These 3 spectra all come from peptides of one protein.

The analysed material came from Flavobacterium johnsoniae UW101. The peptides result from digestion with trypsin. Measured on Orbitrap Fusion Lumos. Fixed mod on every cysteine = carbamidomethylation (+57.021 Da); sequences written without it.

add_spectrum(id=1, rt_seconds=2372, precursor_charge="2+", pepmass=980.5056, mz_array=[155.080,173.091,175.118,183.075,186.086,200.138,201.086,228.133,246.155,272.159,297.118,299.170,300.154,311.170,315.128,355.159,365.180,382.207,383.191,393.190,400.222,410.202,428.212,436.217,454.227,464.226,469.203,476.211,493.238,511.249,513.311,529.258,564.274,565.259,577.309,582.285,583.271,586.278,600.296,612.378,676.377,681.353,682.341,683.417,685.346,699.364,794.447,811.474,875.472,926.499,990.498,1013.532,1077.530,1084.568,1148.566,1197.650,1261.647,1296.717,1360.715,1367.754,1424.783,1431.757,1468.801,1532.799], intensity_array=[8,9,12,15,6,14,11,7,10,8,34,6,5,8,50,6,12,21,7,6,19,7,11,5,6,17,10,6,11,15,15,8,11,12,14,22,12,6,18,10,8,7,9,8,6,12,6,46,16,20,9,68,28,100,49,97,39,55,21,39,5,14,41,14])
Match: EANITAVIASDQAVIAM[+15.9949]AR (very high, 99%)
Explained peaks: 1084.568 (y11-CH4SO) | 1197.650 (y12-CH4SO) | 1013.532 (y10-CH4SO) | 1296.717 (y13-CH4SO) | 315.128 (b3) | 1148.566 (y11) | 811.474 (y8-CH4SO) | 1468.801 (y15-CH4SO) | 1367.754 (y14-CH4SO) | 1261.647 (y12) | 297.118 (b3-H2O) | 1077.530 (y10) | 582.285 (b6-H2O) | 1360.715 (y13) | 926.499 (y9-CH4SO) | 600.296 (b6) | 464.226 (y4) | 875.472 (y8) | 513.311 (y5-CH4SO) | 511.249 (b5-H2O) | 183.075 (b2-H2O) | 1431.757 (y14) | 1532.799 (y15) | 200.138 (internal NI-CO) | 577.309 (y5) | 699.364 (b7) | 175.118 (y1) | 583.271 (b6-NH3) | 428.212 (b4) | 201.086 (b2) | 612.378 (y6-CH4SO) | 246.155 (y2) | 682.341 (b7-NH3) | 990.498 (y9) | 173.091 (a2) | 683.417 (y7-CH4SO) | 272.159 (internal TAV) | 676.377 (y6) | 529.258 (b5) | 410.202 (b4-H2O) | 228.133 (internal NI) | 681.353 (b7-H2O) | 393.190 (y3) | 186.086 (internal AN) | 299.170 (internal ANI)

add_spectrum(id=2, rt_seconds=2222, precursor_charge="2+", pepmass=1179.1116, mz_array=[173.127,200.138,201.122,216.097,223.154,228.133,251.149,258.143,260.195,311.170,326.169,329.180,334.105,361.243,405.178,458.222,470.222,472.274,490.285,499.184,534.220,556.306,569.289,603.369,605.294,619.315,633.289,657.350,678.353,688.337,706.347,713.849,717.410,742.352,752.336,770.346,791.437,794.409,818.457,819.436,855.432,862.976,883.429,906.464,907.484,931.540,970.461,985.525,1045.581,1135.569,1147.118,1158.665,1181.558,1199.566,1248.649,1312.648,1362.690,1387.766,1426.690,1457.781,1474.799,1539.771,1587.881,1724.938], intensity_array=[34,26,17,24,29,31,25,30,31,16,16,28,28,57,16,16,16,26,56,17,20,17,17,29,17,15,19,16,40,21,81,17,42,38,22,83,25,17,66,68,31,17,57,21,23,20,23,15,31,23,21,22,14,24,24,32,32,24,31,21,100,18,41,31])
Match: SIGM[+15.9949]EVHISTQLNITNIETIK (very high, 99%)
Explained peaks: 1474.799 (y13) | 770.346 (b7) | 706.347 (b7-CH4SO) | 819.436 (b8-CH4SO) | 818.457 (y7) | 883.429 (b8) | 361.243 (y3) | 490.285 (y4) | 717.410 (y6) | 1587.881 (y14) | 742.352 (a7) | 173.127 (a2) | 1362.690 (b13-CH4SO) | 1312.648 (b12) | 855.432 (a8) | 1426.690 (b13) | 228.133 (internal LN) | 1045.581 (y9) | 1724.938 (y15) | 260.195 (y2) | 258.143 (b3) | 603.369 (y5) | 223.154 (internal HI-CO) | 334.105 (internal GM[+15.9949]E) | 329.180 (internal NIT) | 200.138 (internal LN-CO) | 472.274 (y4-H2O) | 251.149 (internal HI) | 1199.566 (b11) | 216.097 (internal TN) | 1387.766 (y12) | 1248.649 (b12-CH4SO) | 1135.569 (b11-CH4SO) | 970.461 (b9) | 752.336 (b7-H2O) | 1158.665 (y10) | 906.464 (b9-CH4SO) | 1147.118 (prec-CH4SO^2) | 1457.781 (y13-NH3) | 931.540 (y8) | 534.220 (b5) | 633.289 (b6) | 1539.771 (b14) | 569.289 (b6-CH4SO) | 201.122 (b2) | 713.849 (b13^2) | 605.294 (a6) | 862.976 (y15^2) | 470.222 (b5-CH4SO) | 405.178 (b4) | 458.222 (internal TNIE) | 311.170 (internal NIT-H2O) | 1181.558 (b11-H2O)

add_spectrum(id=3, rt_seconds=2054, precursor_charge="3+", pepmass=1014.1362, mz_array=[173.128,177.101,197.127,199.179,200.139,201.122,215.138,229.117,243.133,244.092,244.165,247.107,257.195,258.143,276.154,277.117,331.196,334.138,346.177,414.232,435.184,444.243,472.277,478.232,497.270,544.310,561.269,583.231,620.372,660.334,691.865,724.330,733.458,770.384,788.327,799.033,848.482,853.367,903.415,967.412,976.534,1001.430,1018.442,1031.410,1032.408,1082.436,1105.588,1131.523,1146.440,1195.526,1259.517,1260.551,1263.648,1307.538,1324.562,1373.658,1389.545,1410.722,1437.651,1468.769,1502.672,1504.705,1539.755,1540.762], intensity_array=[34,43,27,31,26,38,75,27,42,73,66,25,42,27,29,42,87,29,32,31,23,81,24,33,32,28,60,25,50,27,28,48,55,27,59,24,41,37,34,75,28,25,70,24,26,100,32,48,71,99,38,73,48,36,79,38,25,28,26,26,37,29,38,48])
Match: KKYTVIDQETGFEIELDNEYM[+15.9949]M[+15.9949]SPK (very high, 99%)
Explained peaks: 1082.436 (y9-CH4SO) | 1195.526 (y10-CH4SO) | 331.196 (y3) | 1324.562 (y11-CH4SO) | 967.412 (y8-CH4SO) | 1260.551 (y21^2) | 1146.440 (y9) | 244.165 (y2) | 561.269 (y5-CH4SO) | 788.327 (y6) | 733.458 (b6) | 620.372 (b5) | 1540.762 (b13 13C) | 1263.648 (b11) | 724.330 (y6-CH4SO) | 257.195 (b2) | 848.482 (b7) | 1539.755 (b13) | 1259.517 (y10) | 853.367 (y7-CH4SO) | 478.232 (y4) | 1105.588 (b9) | 414.232 (y4-CH4SO) | 334.138 (internal GFE) | 976.534 (b8) | 1410.722 (b12) | 770.384 (b13^2) | 1032.408 (y8 13C) | 1437.651 (y12-CH4SO) | 1031.410 (y8) | 435.184 (internal ETGF)

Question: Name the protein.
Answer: Predicted collagenase (Porphyromonas type) MEROPS family U32 (Fjoh_0903, A5FLH8).

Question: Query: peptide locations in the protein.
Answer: EANITAVIASDQAVIAMAR (91-109), SIGMEVHISTQLNITNIETIK (110-130), KKYTVIDQETGFEIELDNEYMMSPK (210-234).

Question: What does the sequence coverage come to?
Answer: They account for 65 of the protein's 413 residues (16%).